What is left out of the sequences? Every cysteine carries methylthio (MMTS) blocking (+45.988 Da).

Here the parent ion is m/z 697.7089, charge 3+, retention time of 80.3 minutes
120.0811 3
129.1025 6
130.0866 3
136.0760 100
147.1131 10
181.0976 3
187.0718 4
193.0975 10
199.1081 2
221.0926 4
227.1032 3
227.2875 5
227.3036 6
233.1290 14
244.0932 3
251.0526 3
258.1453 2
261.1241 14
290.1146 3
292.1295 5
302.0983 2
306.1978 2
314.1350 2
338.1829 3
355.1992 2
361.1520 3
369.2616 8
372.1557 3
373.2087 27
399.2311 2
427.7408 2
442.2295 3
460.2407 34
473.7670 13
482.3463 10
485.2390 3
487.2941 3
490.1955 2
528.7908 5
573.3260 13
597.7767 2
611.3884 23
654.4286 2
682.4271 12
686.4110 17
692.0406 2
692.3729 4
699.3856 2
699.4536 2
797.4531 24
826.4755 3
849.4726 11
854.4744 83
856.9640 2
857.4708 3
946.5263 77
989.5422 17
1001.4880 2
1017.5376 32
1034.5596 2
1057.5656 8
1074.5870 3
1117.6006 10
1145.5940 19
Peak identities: 147.1131 y1+ | 373.2087 y3+ | 460.2407 y4+ | 573.3260 y5+ | 686.4110 y6+ | 849.4726 y7+ | 946.5263 y8+ | 473.7670 y8++ | 1074.5870 y9+ | 369.2616 b3+ | 482.3463 b4+ | 611.3884 b5+ | 306.1978 b5++ | 682.4271 b6+ | 797.4531 b7+ | 399.2311 b7++ | 854.4744 b8+ | 427.7408 b8++ | 1017.5376 b9+ | 1145.5940 b10+ | 129.1025 y1-H2O+ | 130.0866 y1-NH3+ | 258.1453 y2-H2O+ | 355.1992 y3-H2O+ | 442.2295 y4-H2O+ | 1057.5656 y9-NH3+ | 528.7908 y9-H2O++ | 654.4286 a6+ | 826.4755 a8+ | 989.5422 a9+ | 1117.6006 a10+ | 692.0406 precursor-NH3+++ | 187.0718 internal AD | 193.0975 internal GY-CO | 199.1081 internal PE-CO | 221.0926 internal GY | 227.1032 internal PE | 233.1290 internal PY-CO | 244.0932 internal ADG | 261.1241 internal PY | 292.1295 internal YQ | 314.1350 internal SPE | 487.2941 internal PYLI | 136.0760 Y immonium | 692.3729 precursor-NH3+++ iso1
Sequence: RIVLEADGYQPYLISPEK
Chance of being right: 99%
Modifications: none | Error: +0.0 ppm | Intensity explained: 92% | Backbone bonds with an ion: 14 of 17 | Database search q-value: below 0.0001 | Stretches of unproven order: R1-V3, P16-E17

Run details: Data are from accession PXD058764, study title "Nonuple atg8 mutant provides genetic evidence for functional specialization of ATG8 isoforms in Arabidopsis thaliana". The sample analysed here came from Arabidopsis thaliana. Conditions of this sample: strain: Col-0; material: seedlings, 7-day-old; extract: streptavidin pull-down of biotinylated proteins, on-bead trypsin digest. Proteins were cut into peptides with trypsin. Which instrument and fragmentation? Orbitrap Exploris 480 and HCD.